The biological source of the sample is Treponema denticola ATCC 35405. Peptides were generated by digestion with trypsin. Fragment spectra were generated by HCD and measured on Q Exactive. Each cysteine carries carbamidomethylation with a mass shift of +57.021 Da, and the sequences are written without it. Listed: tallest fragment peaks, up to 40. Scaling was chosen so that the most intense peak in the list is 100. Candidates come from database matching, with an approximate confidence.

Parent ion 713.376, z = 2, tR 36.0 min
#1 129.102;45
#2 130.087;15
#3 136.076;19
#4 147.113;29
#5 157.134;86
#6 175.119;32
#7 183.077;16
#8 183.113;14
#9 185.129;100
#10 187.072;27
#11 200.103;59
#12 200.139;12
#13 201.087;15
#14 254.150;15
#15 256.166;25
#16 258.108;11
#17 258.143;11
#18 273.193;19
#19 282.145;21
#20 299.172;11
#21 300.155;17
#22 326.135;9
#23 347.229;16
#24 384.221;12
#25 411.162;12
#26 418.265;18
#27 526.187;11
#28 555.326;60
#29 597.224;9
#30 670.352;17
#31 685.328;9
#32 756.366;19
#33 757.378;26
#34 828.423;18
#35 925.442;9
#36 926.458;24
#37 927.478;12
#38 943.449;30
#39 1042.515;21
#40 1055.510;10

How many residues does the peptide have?
Number of residues: 14.

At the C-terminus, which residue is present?
K, that is, lysine.

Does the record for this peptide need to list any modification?
Yes. Modification list: deamidation on N9.

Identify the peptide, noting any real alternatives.
ALAQVDASN[Deamidated]HASLK
Probability correct: 0.90
Runners-up: none

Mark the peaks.
147.113 [y(1)], 347.229 [y(3)], 418.265 [y(4)], 555.326 [y(5)], 670.352 [y(6)], 757.378 [y(7)], 828.423 [y(8)], 943.449 [y(9)], 1042.515 [y(10)], 185.129 [b(2)], 256.166 [b(3)], 384.221 [b(4)], 129.102 [y(1)-H2O], 130.087 [y(1)-NH3], 925.442 [y(9)-H2O], 157.134 [a(2)], 187.072 [internal DA], 200.103 [internal AQ], 299.172 [internal AQV], 411.162 [internal ASN[Deamidated]H]